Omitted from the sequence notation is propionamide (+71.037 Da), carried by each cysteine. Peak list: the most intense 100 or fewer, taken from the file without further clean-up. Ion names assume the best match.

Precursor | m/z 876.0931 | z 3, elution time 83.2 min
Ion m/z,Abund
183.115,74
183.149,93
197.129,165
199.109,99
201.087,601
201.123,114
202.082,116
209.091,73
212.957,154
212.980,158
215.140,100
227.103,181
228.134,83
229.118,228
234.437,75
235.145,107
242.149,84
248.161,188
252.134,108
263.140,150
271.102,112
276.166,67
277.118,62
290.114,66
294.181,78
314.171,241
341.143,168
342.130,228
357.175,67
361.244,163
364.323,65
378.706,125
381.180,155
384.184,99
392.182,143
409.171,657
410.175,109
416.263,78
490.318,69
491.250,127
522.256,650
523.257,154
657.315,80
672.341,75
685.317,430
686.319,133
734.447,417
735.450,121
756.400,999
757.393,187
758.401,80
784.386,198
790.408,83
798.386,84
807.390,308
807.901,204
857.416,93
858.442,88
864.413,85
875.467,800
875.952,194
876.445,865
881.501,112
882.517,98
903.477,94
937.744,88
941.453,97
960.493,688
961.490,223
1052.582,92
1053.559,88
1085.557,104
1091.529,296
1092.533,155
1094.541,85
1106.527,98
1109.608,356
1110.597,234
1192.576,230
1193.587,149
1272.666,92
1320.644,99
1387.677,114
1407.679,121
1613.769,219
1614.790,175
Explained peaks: 416.263 is y3 +QIR, 756.400 is y6 +PQD, 378.706 is y6^2+, 903.477 is y7 +F, 960.493 is y8 +G, 1091.529 is y9 +M, 1192.576 is y10 +T, 1320.644 is y11 +Q, 1407.679 is y12 +S, 202.082 is b2 +NS, 864.413 is b8, 1106.527 is b10 +QN, 271.102 is b3-H2O, 384.184 is b4-H2O, 357.175 is int(DQI), 961.490 is y8 isotope, 1092.533 is y9 isotope, 1193.587 is y10 isotope
Best candidate: NSSLSEFVQNLSQTMGFPQDQIR
How sure: near certain
Also possible: none
Modified residues: none; Monoisotopic mass: 2625.2493 Da; Error: +3.1 ppm; Bonds covered: 11 of 22; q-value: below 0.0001; Protein match: Ubiquitin carboxyl-terminal hydrolase 7 (USP7, A0AAA9RSD8); Location: 647-669

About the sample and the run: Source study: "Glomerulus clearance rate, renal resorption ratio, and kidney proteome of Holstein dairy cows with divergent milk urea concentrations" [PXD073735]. Organism of origin: Bos taurus. Digestion protease: trypsin. Measurements were performed with Q Exactive HF as the instrument.